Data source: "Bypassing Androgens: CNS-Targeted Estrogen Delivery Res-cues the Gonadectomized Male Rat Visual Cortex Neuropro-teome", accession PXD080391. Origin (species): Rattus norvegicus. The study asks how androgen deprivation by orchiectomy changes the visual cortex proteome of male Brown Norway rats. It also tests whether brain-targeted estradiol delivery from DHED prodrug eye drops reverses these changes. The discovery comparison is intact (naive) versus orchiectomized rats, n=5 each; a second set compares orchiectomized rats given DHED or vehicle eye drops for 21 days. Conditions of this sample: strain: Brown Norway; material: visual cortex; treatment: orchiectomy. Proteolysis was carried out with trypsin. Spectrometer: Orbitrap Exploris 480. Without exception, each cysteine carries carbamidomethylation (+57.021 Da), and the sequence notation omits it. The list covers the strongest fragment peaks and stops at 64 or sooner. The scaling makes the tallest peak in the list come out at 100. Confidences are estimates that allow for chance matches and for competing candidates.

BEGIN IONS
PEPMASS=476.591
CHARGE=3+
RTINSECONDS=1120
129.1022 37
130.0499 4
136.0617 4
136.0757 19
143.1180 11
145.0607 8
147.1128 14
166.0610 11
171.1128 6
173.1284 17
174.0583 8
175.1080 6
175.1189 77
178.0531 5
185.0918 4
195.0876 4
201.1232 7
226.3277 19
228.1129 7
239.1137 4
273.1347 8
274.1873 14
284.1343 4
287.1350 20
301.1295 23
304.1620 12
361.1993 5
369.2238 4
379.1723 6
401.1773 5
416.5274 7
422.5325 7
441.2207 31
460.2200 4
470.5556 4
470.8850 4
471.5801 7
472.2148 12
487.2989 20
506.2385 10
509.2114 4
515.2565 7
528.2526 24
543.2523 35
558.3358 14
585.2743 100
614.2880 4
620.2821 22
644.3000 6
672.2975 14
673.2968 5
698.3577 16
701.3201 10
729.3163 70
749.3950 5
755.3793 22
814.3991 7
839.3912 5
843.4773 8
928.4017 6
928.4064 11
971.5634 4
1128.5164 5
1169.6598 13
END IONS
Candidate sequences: {"SGNPTKGLDAPSKR": "99%"}
Calculated mass: 1426.7528 Da
Cleavages seen: 6 of 13
Protein's organism: Rattus norvegicus
Measured neutral mass: 1426.751 Da
Order not shown by the fragments: S1-G2, P4-T5, K6-D9, P11-K13
Peaks accounted for: y1 = 175.1189, y4 = 487.2989, y5 = 558.3358, y9 = 971.5634, y11 = 1169.6598, b2 = 145.0607